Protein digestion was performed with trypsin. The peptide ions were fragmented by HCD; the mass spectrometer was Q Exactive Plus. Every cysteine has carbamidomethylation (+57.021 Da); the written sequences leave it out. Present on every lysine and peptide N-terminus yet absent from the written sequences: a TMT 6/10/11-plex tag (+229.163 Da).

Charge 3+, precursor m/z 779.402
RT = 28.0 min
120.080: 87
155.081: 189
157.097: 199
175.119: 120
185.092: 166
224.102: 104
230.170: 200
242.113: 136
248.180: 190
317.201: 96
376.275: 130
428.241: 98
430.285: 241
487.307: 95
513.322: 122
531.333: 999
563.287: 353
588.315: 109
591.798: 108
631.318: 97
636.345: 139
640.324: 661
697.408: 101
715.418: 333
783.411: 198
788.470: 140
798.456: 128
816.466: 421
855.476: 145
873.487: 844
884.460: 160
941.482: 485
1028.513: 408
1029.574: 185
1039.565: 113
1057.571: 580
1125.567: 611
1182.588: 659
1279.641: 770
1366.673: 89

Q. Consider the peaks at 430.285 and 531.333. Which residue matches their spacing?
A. Observed difference: 101.048. Matching residue: threonine (T). Residue mass: 101.048.

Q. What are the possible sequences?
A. SITPSTGPSPGPSGTFNSLFR
Reliability: 0.99

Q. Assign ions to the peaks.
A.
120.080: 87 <imm. F>
155.081: 189 <int(GP)>
157.097: 199 <int(PS-28)>
175.119: 120 <y1>
185.092: 166 <int(PS)>
224.102: 104 <int(GPS-18)>
230.170: 200 <intact tag>
242.113: 136 <int(GPS)>
248.180: 190 <?>
317.201: 96 <b1>
376.275: 130 <?>
428.241: 98 <?>
430.285: 241 <b2>
487.307: 95 <?>
513.322: 122 <b3-18>
531.333: 999 <b3>
563.287: 353 <y10(2+)>
588.315: 109 <?>
591.798: 108 <y11(2+)>
631.318: 97 <y12-18(2+)>
636.345: 139 <y5>
640.324: 661 <y12(2+)>
697.408: 101 <b5-18>
715.418: 333 <b5>
783.411: 198 <y6>
788.470: 140 <a6>
798.456: 128 <b6-18>
816.466: 421 <b6>
855.476: 145 <b7-18>
873.487: 844 <b7>
884.460: 160 <y7>
941.482: 485 <y8>
1028.513: 408 <y9>
1029.574: 185 <a9>
1039.565: 113 <b9-18>
1057.571: 580 <b9>
1125.567: 611 <y10>
1182.588: 659 <y11>
1279.641: 770 <y12>
1366.673: 89 <y13>